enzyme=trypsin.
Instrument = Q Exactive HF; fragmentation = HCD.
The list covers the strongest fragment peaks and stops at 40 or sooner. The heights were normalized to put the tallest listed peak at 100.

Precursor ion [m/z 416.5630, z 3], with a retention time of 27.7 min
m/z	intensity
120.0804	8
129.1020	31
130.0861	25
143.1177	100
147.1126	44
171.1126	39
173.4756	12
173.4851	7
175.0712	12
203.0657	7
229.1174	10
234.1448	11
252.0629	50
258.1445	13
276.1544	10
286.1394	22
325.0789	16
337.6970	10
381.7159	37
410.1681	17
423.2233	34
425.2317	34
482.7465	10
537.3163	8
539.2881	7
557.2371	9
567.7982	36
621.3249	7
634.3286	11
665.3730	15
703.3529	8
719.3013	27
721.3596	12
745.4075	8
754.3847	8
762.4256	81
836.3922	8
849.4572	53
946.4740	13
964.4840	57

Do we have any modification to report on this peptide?
None to report.

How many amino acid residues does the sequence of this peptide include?
The peptide is 11 residues long.

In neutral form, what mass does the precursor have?
1246.667 Da, i.e. (m/z − 1.00728) × 3.

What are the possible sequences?
IGLDSPQRFSK
Estimated probability: 99%
Next best: none found

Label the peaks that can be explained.
143.12 = a2 | 762.43 = y6 | 964.48 = y8 | 849.46 = y7 | 147.11 = y1 | 171.11 = b2 | 381.72 = y6++ | 567.80 = y10++ | 425.23 = y7++ | 129.10 = y1-H2O | 130.09 = y1-NH3 | 286.14 = internal GLD | 665.37 = y5 | 946.47 = y8-H2O | 175.07 = internal DS-CO | 234.14 = y2 | 482.75 = y8++ | 229.12 = internal LD | 120.08 = imm(F) | 537.32 = y4 | 539.29 = y9++ | 203.07 = internal DS

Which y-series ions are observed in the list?
y1, y2, y4, y5, y6, y7, y8, y9 and y10.